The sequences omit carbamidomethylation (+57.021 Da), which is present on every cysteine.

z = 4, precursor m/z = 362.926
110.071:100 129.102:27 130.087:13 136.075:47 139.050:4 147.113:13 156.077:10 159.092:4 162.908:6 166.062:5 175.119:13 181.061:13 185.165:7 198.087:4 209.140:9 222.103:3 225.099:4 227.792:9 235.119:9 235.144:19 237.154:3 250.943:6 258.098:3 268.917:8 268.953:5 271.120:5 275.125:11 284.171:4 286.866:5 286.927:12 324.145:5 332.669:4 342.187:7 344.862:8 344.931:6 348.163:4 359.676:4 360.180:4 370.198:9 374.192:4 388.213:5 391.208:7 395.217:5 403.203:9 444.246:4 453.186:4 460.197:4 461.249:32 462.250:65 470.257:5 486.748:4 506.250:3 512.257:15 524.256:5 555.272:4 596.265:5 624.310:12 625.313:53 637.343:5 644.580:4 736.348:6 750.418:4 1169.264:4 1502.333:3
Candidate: QNPHHVHEWHK
How sure: probable, 90%
Modifications: none | Calculated mass: 1447.6858 Da | Backbone bonds with an ion: 6 of 10 | From protein: Pre-mRNA-splicing factor SYF1 (Xab2, Q9DCD2) | Protein positions: 352-362 | Taxon: Mus musculus
Marked peaks: 147.113 y_1; 284.171 y_2; 470.257 y_3; 736.348 y_5; 486.748 y_7^2+; 555.272 y_8^2+; 129.102 y_1-H2O; 130.087 y_1-NH3; 359.676 y_5-H2O^2+; 225.099 b_2-H2O; 460.197 b_4-NH3; 596.265 b_5-H2O; 374.192 int. HHV; 453.186 int. HEW; 110.071 imm H; 159.092 imm W

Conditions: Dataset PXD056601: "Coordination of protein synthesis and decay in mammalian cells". Sample: Mus musculus. Protease for the digest: trypsin. Measured on Orbitrap Exploris 480 (HCD).